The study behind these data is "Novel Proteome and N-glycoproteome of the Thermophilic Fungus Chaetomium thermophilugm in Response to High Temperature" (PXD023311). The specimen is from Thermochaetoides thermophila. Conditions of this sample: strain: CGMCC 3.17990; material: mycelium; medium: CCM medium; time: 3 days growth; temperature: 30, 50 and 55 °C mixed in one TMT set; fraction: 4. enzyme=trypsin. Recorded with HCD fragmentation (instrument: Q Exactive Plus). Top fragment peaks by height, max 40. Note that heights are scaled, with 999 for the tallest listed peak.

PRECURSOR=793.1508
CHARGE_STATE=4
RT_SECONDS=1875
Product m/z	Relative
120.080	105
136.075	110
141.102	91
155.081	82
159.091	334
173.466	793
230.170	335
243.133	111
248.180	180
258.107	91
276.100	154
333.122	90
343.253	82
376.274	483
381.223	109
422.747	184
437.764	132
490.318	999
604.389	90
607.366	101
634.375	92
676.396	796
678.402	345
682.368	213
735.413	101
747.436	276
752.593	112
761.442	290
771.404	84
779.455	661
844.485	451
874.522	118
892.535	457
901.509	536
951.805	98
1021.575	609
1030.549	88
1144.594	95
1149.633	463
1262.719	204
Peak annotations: 376.27 y1; 490.32 y2; 676.40 y3; 747.44 y4; 844.49 y5; 422.75 y5++; 901.51 y6; 1030.55 y7; 1144.59 y8; 343.25 b1; 607.37 b3; 678.40 b4; 779.46 b5; 892.54 b6; 1021.58 b7; 1149.63 b8; 1262.72 b9; 761.44 b5-H2O; 874.52 b6-H2O; 155.08 int. GP; 243.13 int. LE; 258.11 int. EQ; 333.12 int. NSM; 136.08 immonium Y; 159.09 immonium W; 230.17 tag ion
Proposed sequence: [TMT6plex]-LTYATLEQINSMNTTDNEGPAWNK[TMT6plex]
Certainty: 99%
Mods: a TMT 6/10/11-plex tag on the N-terminus and a TMT 6/10/11-plex tag on K24; Calculated mass: 3168.5803 Da; Precursor mass error: -2.0 ppm; Backbone bonds with an ion: 16 of 23; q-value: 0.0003; Source protein: Putative 40S ribosomal protein (CTHT_0018890, G0S2Y0); Protein's organism: Chaetomium thermophilum